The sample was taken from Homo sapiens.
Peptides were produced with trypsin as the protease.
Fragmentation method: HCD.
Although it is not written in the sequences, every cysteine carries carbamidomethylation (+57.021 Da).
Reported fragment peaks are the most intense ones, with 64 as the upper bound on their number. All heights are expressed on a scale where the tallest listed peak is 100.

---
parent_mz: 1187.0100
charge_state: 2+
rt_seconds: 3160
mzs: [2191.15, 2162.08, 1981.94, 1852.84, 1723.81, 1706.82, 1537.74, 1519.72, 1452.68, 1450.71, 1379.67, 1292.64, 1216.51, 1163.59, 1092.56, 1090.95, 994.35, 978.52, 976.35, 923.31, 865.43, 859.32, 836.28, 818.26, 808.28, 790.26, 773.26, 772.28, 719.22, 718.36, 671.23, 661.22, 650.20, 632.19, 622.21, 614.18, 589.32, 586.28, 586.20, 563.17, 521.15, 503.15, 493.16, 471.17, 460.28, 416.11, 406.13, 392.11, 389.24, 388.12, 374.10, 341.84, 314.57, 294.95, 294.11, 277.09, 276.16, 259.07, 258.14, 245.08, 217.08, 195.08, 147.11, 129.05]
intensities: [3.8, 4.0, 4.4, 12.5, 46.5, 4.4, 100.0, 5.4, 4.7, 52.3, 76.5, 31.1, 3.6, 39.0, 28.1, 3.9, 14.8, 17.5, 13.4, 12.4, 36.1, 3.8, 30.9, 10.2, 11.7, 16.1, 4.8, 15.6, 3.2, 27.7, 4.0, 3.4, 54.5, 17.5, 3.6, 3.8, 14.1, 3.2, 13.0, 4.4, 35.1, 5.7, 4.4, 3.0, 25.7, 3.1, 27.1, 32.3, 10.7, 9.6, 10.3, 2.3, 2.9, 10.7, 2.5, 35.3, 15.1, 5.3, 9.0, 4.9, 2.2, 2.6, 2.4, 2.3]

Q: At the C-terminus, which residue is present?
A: K, lysine.

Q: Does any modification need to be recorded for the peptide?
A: Yes, this peptide has oxidation on M3.

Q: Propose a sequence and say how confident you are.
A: DEM[Oxidation]EEWSASEANLFEEALEK, probability 0.99

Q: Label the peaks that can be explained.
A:
y1	147.11
a2	217.08
b2	245.08
y2-H2O	258.14
internal EM[Oxidation]-H2O	259.07
y2	276.16
internal EM[Oxidation]	277.09
b3-H2O	374.10
internal EM[Oxidation]E-H2O	388.12
y3	389.24
b3	392.11
internal EM[Oxidation]E	406.13
y4	460.28
a4	493.16
b4-H2O	503.15
b4	521.15
b5-CH4SO	586.20
y5	589.32
a5	622.21
b5-H2O	632.19
b5	650.20
y6	718.36
b6-CH4SO	772.28
a6	808.28
b6-H2O	818.26
b6	836.28
y7	865.43
b7	923.31
b8-H2O	976.35
y8	978.52
b8	994.35
y9	1092.56
y10	1163.59
y11	1292.64
y12	1379.67
y13	1450.71
y14	1537.74
y15	1723.81